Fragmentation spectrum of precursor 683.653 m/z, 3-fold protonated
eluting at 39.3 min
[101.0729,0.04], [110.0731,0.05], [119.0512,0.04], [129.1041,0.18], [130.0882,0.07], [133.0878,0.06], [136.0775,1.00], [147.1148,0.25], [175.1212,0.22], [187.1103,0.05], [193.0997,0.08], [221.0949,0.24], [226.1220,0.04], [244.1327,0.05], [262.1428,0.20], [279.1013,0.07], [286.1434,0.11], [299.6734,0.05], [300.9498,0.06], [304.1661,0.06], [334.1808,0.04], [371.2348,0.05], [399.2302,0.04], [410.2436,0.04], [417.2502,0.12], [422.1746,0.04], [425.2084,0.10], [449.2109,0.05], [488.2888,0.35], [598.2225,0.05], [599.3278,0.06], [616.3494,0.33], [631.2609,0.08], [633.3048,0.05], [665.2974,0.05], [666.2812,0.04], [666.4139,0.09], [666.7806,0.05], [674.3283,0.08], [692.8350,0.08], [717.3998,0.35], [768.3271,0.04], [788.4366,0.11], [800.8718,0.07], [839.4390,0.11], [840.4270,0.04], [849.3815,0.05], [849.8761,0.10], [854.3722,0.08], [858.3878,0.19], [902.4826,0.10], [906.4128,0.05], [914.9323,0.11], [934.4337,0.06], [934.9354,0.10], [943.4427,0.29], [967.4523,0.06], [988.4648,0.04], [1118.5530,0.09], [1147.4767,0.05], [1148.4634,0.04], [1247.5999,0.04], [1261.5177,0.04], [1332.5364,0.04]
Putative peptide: YGIDTDHESENATQALER (high, 99%)
Molecular formula: C84H129N25O35
Intensity explained: 69%
Cleavages seen: 15 of 17
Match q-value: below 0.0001
Stretches of unproven order: T5-D6, S9-E10
Fragment ions: y1 = 175.1212, y2 = 304.1661, y3 = 417.2502, y4 = 488.2888, y5 = 616.3494, y6 = 717.3998, y7 = 788.4366, y8 = 902.4826, y10 = 1118.5530, y11 = 1247.5999, y12++ = 692.8350, y14++ = 800.8718, y15++ = 858.3878, y16++ = 914.9323, y17++ = 943.4427, b2 = 221.0949, b3 = 334.1808, b4 = 449.2109, b10 = 1147.4767, b11 = 1261.5177, b11++ = 631.2609, b12++ = 666.7806, y5-NH3 = 599.3278, y5-H2O++ = 299.6734, y15-H2O++ = 849.3815, y15-NH3++ = 849.8761, y16-NH3++ = 906.4128, y17-H2O++ = 934.4337, y17-NH3++ = 934.9354, a2 = 193.0997, GID internal = 286.1434, immonium Q = 101.0729, immonium H = 110.0731, immonium Y = 136.0775

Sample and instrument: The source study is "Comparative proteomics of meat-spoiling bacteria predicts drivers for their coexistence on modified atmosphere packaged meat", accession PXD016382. The sample: material: bacterial cells; medium: meat simulation medium; time: exponential growth phase. The proteins had been digested by trypsin. Spectra were recorded on Q Exactive HF-X using HCD fragmentation.